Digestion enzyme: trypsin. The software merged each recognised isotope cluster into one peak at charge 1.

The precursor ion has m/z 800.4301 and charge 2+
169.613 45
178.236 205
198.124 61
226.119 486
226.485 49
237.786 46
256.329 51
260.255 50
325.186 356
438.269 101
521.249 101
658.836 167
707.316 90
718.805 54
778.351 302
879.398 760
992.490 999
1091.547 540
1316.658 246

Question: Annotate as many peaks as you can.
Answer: 521.249 [y4], 707.316 [y6], 778.351 [y7], 879.398 [y8], 992.490 [y9], 1091.547 [y10], 1316.658 [y12], 658.836 [y12^2], 198.124 [int PQ-CO], 226.119 [int PQ], 325.186 [int PQV], 438.269 [int IPQV]

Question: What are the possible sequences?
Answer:
- LGIPQVLTAADVC[+57.0215]SR (very high)

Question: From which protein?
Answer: EH domain-binding protein 1 (LOC113505705, A0A7E5WVJ8, Trichoplusia ni), residues 769 to 783.

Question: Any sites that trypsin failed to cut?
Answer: Missed sites: 0.

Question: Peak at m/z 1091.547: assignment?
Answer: The peak at m/z 1091.547 is y10: the last 10 residues (VLTAADVCSR), charge 1+.